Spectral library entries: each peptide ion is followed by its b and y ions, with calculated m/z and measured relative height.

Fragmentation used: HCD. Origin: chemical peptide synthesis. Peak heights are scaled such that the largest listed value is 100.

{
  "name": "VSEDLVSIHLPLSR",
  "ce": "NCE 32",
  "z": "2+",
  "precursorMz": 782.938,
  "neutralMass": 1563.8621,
  "data": [[175.1190, 7, "y1"], [187.1077, 10, "b2"], [262.1510, 3, "y2"], [316.1503, 2, "b3"], [375.2350, 2, "y3"], [431.1772, 24, "b4"], [461.7771, 9, "y8^2"], [472.2878, 71, "y4"], [511.3113, 9, "y9^2"], [544.2613, 22, "b5"], [567.8533, 10, "y10^2"], [585.3719, 31, "y5"], [625.3668, 6, "y11^2"], [643.3297, 5, "b6"], [689.8881, 7, "y12^2"], [722.4308, 69, "y6"], [730.3618, 2, "b7"], [733.4041, 13, "y13^2"], [835.5148, 22, "y7"], [843.4458, 1, "b8"], [922.5469, 100, "y8"], [980.5048, 12, "b9"], [1021.6153, 45, "y9"], [1093.5887, 8, "b10"], [1134.6993, 9, "y10"], [1249.7263, 9, "y11"], [1378.7689, 4, "y12"], [1465.8009, 2, "y13"]]
}

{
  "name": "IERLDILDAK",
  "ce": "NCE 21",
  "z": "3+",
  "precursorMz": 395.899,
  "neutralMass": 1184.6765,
  "data": [[147.1128, 4, "y1"], [218.1499, 31, "y2"], [223.6341, 3, "y4^2"], [243.1339, 3, "b2"], [280.1761, 1, "y5^2"], [314.1767, 12, "b5^2"], [333.1768, 9, "y3"], [370.7187, 3, "b6^2"], [399.2350, 2, "b3"], [446.2609, 15, "y4"], [472.2822, 15, "y8^2"], [484.7742, 8, "b8^2"], [512.3191, 1, "b4"], [536.8035, 100, "y9^2"], [559.3450, 5, "y5"], [627.3461, 19, "b5"], [674.3719, 2, "y6"], [740.4301, 16, "b6"]]
}

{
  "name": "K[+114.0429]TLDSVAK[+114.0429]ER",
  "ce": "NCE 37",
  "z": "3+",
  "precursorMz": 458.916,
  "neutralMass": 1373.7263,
  "data": [[175.1190, 31, "y1"], [304.1616, 20, "y2"], [309.1719, 5, "y4^2"], [344.1928, 6, "b2"], [415.2243, 2, "b7^2"], [457.2769, 5, "b3"], [546.2994, 38, "y3"], [572.3038, 5, "b4"], [617.3365, 100, "y4"], [659.3359, 17, "b5"], [716.4050, 7, "y5"], [758.4043, 2, "b6"], [803.4370, 9, "y6"], [918.4639, 9, "y7"]]
}

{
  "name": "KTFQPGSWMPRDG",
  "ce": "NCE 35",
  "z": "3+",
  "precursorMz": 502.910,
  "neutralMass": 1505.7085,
  "data": [[222.6137, 11, "y4^2"], [230.1499, 1, "b2"], [253.1421, 2, "b4^2"], [288.1339, 2, "y5^2"], [301.6685, 1, "b5^2"], [347.1674, 4, "y3"], [444.2201, 100, "y4"], [501.7267, 3, "y9^2"], [505.2769, 12, "b4"], [575.2606, 27, "y5"], [659.3511, 4, "b6"], [746.3832, 6, "b7"], [761.3399, 10, "y6"], [848.3719, 7, "y7"], [905.3934, 4, "y8"], [932.4625, 5, "b8"]]
}

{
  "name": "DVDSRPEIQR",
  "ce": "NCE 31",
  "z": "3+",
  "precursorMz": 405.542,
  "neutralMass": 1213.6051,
  "data": [[175.1190, 14, "y1"], [215.1026, 7, "b2"], [303.1775, 3, "y2"], [321.6821, 7, "y5^2"], [399.7327, 3, "y6^2"], [416.2616, 8, "y3"], [443.2487, 96, "y7^2"], [500.7621, 100, "y8^2"], [545.3042, 3, "y4"], [550.2964, 2, "y9^2"], [642.3569, 35, "y5"]]
}

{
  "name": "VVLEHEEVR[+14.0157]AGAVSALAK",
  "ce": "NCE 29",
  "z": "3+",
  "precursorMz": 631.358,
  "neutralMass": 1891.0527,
  "data": [[147.1128, 15, "y1"], [199.1441, 36, "b2"], [218.1499, 13, "y2"], [312.2282, 9, "b3"], [441.2708, 2, "b4"], [479.2956, 1, "y10^2"], [528.8298, 20, "y11^2"], [553.3036, 2, "b9^2"], [578.3297, 2, "b5"], [593.3511, 8, "y12^2"], [652.8515, 2, "b12^2"], [657.8724, 19, "y13^2"], [702.3857, 8, "b13^2"], [707.3723, 2, "b6"], [726.4019, 53, "y14^2"], [745.9017, 7, "b14^2"], [781.4203, 20, "b15^2"], [787.4672, 2, "y9"], [790.9232, 51, "y15^2"], [836.4149, 9, "b7"], [837.9623, 14, "b16^2"], [847.4652, 100, "y16^2"], [873.4809, 9, "b17^2"], [896.9995, 8, "y17^2"]]
}

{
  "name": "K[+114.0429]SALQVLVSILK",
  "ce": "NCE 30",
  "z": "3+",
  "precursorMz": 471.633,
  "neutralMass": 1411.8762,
  "data": [[147.1128, 12, "y1"], [257.6528, 7, "b4^2"], [260.1969, 23, "y2"], [321.6821, 22, "b5^2"], [330.1772, 4, "b2"], [336.7364, 4, "y6^2"], [371.2163, 9, "b6^2"], [373.2809, 10, "y3"], [401.2143, 42, "b3"], [460.3130, 68, "y4"], [514.2984, 56, "b4"], [559.3813, 100, "y5"], [642.3569, 84, "b5"], [672.4655, 98, "y6"], [741.4254, 63, "b6"], [771.5339, 58, "y7"], [854.5094, 8, "b7"], [899.5924, 6, "y8"]]
}

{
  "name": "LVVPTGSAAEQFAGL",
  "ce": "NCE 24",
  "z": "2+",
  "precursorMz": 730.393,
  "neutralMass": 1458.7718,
  "data": [[132.1019, 19, "y1"], [189.1234, 40, "y2"], [213.1598, 100, "b2"], [260.1605, 37, "y3"], [312.2282, 74, "b3"], [407.2289, 22, "y4"], [409.2809, 2, "b4"], [510.3286, 4, "b5"], [535.2875, 11, "y5"], [567.3501, 3, "b6"], [654.3821, 11, "b7"], [725.4192, 9, "b8"], [735.3672, 5, "y7"], [796.4564, 12, "b9"], [806.4043, 5, "y8"], [950.4578, 2, "y10"], [1053.5575, 52, "b11"], [1148.5582, 52, "y12"], [1200.6259, 25, "b12"], [1247.6266, 1, "y13"], [1271.6631, 12, "b13"], [1328.6844, 9, "b14"]]
}

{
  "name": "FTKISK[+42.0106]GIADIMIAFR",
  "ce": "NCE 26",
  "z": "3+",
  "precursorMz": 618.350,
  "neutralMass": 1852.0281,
  "data": [[175.1190, 4, "y1"], [249.1234, 10, "b2"], [322.1874, 14, "y2"], [375.7202, 3, "y6^2"], [393.2245, 41, "y3"], [402.7343, 16, "b7^2"], [459.2764, 15, "b8^2"], [490.3024, 5, "b4"], [494.7949, 3, "b9^2"], [506.3085, 76, "y4"], [552.3084, 25, "b10^2"], [577.3344, 3, "b5"], [637.3490, 100, "y5"], [747.4399, 16, "b6"], [750.4331, 28, "y6"], [804.4614, 33, "b7"], [853.4871, 4, "y15^2"], [865.4600, 76, "y7"], [917.5455, 14, "b8"], [936.4971, 71, "y8"], [988.5826, 9, "b9"], [1103.6095, 36, "b10"], [1106.6027, 4, "y10"], [1216.6936, 4, "b11"]]
}

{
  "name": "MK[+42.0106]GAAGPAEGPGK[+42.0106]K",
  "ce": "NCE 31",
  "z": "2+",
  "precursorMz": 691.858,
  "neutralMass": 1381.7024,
  "data": [[147.1128, 3, "y1"], [302.1533, 44, "b2"], [317.2183, 3, "y2"], [328.1653, 2, "b7^2"], [359.1747, 34, "b3"], [374.2398, 2, "y3"], [413.2269, 2, "y8^2"], [430.2119, 18, "b4"], [441.7376, 2, "y9^2"], [471.2926, 21, "y4"], [501.2490, 6, "b5"], [528.3140, 37, "y5"], [558.2704, 4, "b6"], [626.3383, 11, "y13^2"], [657.3566, 11, "y6"], [726.3604, 1, "b8"], [728.3937, 3, "y7"], [825.4465, 36, "y8"], [855.4029, 2, "b9"], [882.4680, 61, "y9"], [953.5051, 47, "y10"], [1024.5422, 15, "y11"], [1081.5636, 100, "y12"], [1251.6692, 3, "y13"]]
}

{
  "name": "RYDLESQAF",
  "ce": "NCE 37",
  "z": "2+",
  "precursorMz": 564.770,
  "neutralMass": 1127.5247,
  "data": [[166.0863, 98, "y1"], [237.1234, 25, "y2"], [320.1717, 5, "b2"], [339.1663, 4, "b5^2"], [382.6823, 5, "b6^2"], [435.1987, 64, "b3"], [482.2302, 3, "b8^2"], [548.2827, 72, "b4"], [677.3253, 100, "b5"], [694.3406, 2, "y6"], [764.3574, 40, "b6"], [892.4159, 58, "b7"], [963.4531, 14, "b8"]]
}

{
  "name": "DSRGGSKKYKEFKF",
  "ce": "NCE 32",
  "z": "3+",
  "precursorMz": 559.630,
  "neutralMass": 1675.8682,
  "data": [[166.0863, 93, "y1"], [294.1812, 26, "y2"], [344.6723, 5, "b7^2"], [359.1674, 5, "b3"], [408.7198, 76, "b8^2"], [431.2289, 12, "y6^2"], [441.2496, 19, "y3"], [473.2103, 5, "b5"], [490.2514, 38, "b9^2"], [495.2764, 24, "y7^2"], [554.2989, 100, "b10^2"], [559.3239, 10, "y8^2"], [570.2922, 12, "y4"], [618.8202, 40, "b11^2"], [659.8613, 7, "y11^2"], [688.3373, 88, "b7"], [692.3544, 83, "b12^2"], [698.3872, 24, "y5"], [756.4019, 71, "b13^2"], [816.4323, 14, "b8"], [861.4505, 40, "y6"], [989.5455, 10, "y7"], [1107.5906, 2, "b10"]]
}

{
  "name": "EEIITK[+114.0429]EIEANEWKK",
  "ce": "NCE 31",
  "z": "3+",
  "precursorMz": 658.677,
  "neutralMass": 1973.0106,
  "data": [[147.1128, 9, "y1"], [259.0925, 40, "b2"], [275.2078, 10, "y2"], [352.6899, 1, "y5^2"], [372.1765, 15, "b3"], [388.2085, 4, "y6^2"], [452.7298, 4, "y7^2"], [461.2871, 13, "y3"], [485.2606, 6, "b4"], [509.2718, 5, "y8^2"], [573.7931, 4, "y9^2"], [586.3083, 14, "b5"], [590.3297, 5, "y4"], [694.8621, 28, "y10^2"], [704.3726, 15, "y5"], [745.3859, 100, "y11^2"], [757.3727, 1, "b12^2"], [775.4097, 30, "y6"], [801.9279, 53, "y12^2"], [828.4462, 3, "b6"], [858.4700, 27, "y13^2"], [904.4523, 39, "y7"], [914.4598, 1, "b14^2"], [922.9913, 3, "y14^2"], [957.4888, 2, "b7"], [1017.5364, 18, "y8"], [1146.5790, 21, "y9"], [1388.7168, 1, "y10"], [1489.7645, 2, "y11"]]
}